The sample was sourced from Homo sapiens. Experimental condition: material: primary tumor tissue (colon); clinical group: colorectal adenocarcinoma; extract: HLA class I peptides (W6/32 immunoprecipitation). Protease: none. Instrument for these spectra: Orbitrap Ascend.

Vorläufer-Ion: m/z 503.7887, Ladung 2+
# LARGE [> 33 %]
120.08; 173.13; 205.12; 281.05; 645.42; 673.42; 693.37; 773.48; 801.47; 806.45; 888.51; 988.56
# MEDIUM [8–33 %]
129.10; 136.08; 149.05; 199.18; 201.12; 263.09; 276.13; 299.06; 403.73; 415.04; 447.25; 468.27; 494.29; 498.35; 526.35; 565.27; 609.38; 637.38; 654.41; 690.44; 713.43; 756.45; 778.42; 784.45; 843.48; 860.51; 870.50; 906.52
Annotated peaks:
120.08 Imm-F
173.13 a2
201.12 b2
276.13 y3-18
403.73 y7(2+)
565.27 y5
693.37 y6
713.43 b6
806.45 y7
843.48 b7-17
860.51 b7
Proposed sequence: SLLKRDFGA
Confidence: almost certain
Modifications: none
Monoisotopic mass: 1005.5607 Da
Bond coverage: 5 of 8
Taxon: Homo sapiens
Observed mass: 1005.563 Da
Order taken from the database: S1-L2, R5-D6, G8-A9
Another precursor seems to contribute: RKAGIFQSV (2+), giving y2 205.12, b5 526.35, b6 673.42, b7 801.47, b8 888.51